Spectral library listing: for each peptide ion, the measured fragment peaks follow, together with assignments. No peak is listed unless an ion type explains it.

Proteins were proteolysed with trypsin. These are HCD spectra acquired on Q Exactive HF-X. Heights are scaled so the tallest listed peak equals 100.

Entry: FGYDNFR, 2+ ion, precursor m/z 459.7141
mz=120.082 int=100.0 "imm. F"
mz=136.077 int=21.3 "imm. Y"
mz=175.122 int=1.1 "y1"
mz=177.105 int=9.8 "a2"
mz=193.100 int=1.5 "GY-CO internal"
mz=205.100 int=8.8 "b2"
mz=221.094 int=1.6 "GY internal"
mz=368.165 int=4.6 "b3"
mz=436.236 int=1.9 "y3"
mz=551.265 int=2.2 "y4"
mz=714.327 int=2.9 "y5"
mz=771.352 int=6.3 "y6"
Estimated probability: 99%

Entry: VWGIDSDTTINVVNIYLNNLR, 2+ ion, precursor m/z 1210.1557
mz=175.121 int=20.1 "y1"
mz=258.164 int=17.0 "a2"
mz=286.158 int=37.8 "b2"
mz=288.204 int=10.4 "y2"
mz=343.180 int=66.1 "b3"
mz=402.255 int=10.6 "y3"
mz=472.225 int=12.6 "WGID internal"
mz=516.291 int=33.4 "y4"
mz=571.292 int=13.1 "b5"
mz=629.375 int=32.8 "y5"
mz=792.448 int=100.0 "y6"
mz=905.519 int=23.9 "y7"
mz=957.423 int=11.2 "b9-H2O"
mz=1019.572 int=58.9 "y8"
mz=1118.649 int=61.1 "y9"
mz=1217.703 int=25.7 "y10"
mz=1301.643 int=10.2 "b12"
mz=1331.761 int=93.7 "y11"
mz=1444.816 int=29.1 "y12"
mz=1545.857 int=15.1 "y13"
mz=1546.867 int=24.7 "y13 isotope"
mz=1646.948 int=16.4 "y14"
Estimated probability: 99%

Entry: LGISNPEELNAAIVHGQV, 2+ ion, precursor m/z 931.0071
mz=110.073 int=11.6 "imm. H"
mz=171.115 int=11.2 "b2"
mz=202.085 int=7.9 "SN internal"
mz=227.106 int=10.3 "PE internal"
mz=258.148 int=7.4 "GIS internal"
mz=284.202 int=14.1 "b3"
mz=315.171 int=8.5 "ISN internal"
mz=353.222 int=14.1 "b4-H2O"
mz=356.149 int=17.0 "PEE internal"
mz=371.234 int=14.4 "b4"
mz=372.192 int=19.6 "GISN internal"
mz=440.230 int=46.6 "y4"
mz=457.284 int=9.9 "a5"
mz=467.268 int=14.3 "b5-H2O"
mz=468.251 int=18.9 "b5-NH3"
mz=469.235 int=7.9 "PEEL internal"
mz=485.278 int=20.5 "b5"
mz=539.302 int=27.0 "y5"
mz=652.391 int=17.7 "y6"
mz=688.871 int=36.9 "y13++"
mz=694.349 int=9.1 "b7-NH3"
mz=723.426 int=20.8 "y7"
mz=794.464 int=16.9 "y8"
mz=908.506 int=33.2 "y9"
mz=1021.591 int=26.2 "y10"
mz=1150.639 int=18.9 "y11"
mz=1279.682 int=10.0 "y12"
mz=1359.713 int=6.6 "y13-NH3"
mz=1376.734 int=100.0 "y13"
mz=1490.778 int=9.9 "y14"
mz=1577.814 int=8.3 "y15"
Estimated probability: 99%

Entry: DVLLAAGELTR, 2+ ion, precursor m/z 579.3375
mz=175.124 int=12.3 "y1"
mz=187.110 int=45.2 "a2"
mz=215.105 int=69.3 "b2"
mz=298.216 int=9.2 "LLA internal"
mz=326.248 int=27.3 "VLL internal"
mz=328.191 int=53.5 "b3"
mz=389.254 int=6.1 "y3"
mz=397.283 int=5.8 "VLLA internal"
mz=441.278 int=8.3 "b4"
mz=575.322 int=38.4 "y5"
mz=646.360 int=53.7 "y6"
mz=717.398 int=100.0 "y7"
mz=830.484 int=49.0 "y8"
mz=943.569 int=18.0 "y9"
Estimated probability: 99%